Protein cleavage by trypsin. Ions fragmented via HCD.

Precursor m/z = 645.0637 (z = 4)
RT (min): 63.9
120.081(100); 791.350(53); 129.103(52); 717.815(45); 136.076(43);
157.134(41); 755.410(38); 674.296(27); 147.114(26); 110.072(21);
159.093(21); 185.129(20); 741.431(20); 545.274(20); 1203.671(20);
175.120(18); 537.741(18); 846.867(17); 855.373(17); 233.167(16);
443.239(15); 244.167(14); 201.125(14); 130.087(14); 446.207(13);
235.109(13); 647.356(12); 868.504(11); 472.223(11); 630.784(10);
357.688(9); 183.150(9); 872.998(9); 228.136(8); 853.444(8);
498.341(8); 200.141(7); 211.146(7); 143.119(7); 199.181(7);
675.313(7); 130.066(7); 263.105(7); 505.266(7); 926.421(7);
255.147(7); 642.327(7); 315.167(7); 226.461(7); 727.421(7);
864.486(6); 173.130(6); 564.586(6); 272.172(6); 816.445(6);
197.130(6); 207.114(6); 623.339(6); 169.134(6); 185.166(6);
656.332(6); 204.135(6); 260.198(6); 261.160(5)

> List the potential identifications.
VPYNAPLIQFSSWMGGDRDGNPR - very strong

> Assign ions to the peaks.
120.081  Imm-F
136.076  Imm-Y
159.093  Imm-W
169.134  a2+
175.120  y1+
183.150  internal PL-CO
197.130  b2+
207.114  internal FS-CO
211.146  internal PL
235.109  internal FS
255.147  y2-NH3+
272.172  y2+
357.688  y6++
443.239  y4+
446.207  internal PYNA
472.223  y9++
537.741  y10++
545.274  b5+
630.784  y11++
642.327  b6+
674.296  y12++
717.815  y13++
727.421  a7+
755.410  b7+
791.350  y14++
846.867  y15-NH3++
855.373  y15++
868.504  b8+
926.421  y9-NH3+

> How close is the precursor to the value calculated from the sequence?
From the calculated m/z, 645.0630, an error of +1.0 ppm follows.

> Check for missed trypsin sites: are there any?
1, located after R18.

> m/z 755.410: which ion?
That's b7+ at m/z 755.410, in other words the first 7 residues (VPYNAPL), charge 1+.

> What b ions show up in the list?
b2, b5, b6, b7 and b8.